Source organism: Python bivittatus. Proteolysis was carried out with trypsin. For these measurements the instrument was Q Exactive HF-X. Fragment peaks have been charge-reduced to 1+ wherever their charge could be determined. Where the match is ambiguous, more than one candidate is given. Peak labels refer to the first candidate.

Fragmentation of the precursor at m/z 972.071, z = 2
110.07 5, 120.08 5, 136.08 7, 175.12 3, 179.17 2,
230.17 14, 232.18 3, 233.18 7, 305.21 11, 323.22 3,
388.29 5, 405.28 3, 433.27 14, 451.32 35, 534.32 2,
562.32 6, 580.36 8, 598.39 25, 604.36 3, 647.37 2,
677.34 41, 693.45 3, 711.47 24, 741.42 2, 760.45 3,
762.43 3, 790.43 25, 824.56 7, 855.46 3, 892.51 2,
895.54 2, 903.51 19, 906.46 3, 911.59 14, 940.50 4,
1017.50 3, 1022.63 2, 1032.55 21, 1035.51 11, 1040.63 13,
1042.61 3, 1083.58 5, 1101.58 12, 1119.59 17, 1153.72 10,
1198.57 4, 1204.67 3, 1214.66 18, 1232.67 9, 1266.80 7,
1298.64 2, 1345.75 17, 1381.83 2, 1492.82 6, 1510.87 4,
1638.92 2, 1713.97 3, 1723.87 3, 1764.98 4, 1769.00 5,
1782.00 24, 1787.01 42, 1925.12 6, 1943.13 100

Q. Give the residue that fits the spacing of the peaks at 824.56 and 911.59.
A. Peak-to-peak difference 87.03; matches serine (S), residue mass 87.03.

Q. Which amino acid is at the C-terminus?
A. That is lysine (K).

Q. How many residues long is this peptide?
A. 11 residues long.

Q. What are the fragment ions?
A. y1 +K[+304.2071] 451.32; y2 +F 598.39; y3 +L 711.47; y4 +I 824.56; y5 +S 911.59; y6 +E 1040.63; y7 +I 1153.72; y8 +I 1266.80; y9 +D 1381.83; y10 +E 1510.87; b1 +[+304.2071]-Q 433.27; b2 +E 562.32; b3 +D 677.34; b4 +I 790.43; b5 +I 903.51; b6 +E 1032.55; b7 +S 1119.59; b8 +I 1232.67; b9 +L 1345.75; b10 +F 1492.82; y6-H2O 1022.63; b7-H2O 1101.58; b8-H2O 1214.66; a1 405.28; a2 534.32; a4 762.43; a8 1204.67; precursor 1943.13; imm F 120.08; whole tag 305.21

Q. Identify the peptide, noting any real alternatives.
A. [+304.2071]-QEDIIESILFK[+304.2071]
Confidence: 0.99

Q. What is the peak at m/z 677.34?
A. m/z 677.34 is identified as b3, representing the first 3 residues (QED), charge 1+.

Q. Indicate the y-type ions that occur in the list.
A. y1, y2, y3, y4, y5, y6, y7, y8, y9 and y10.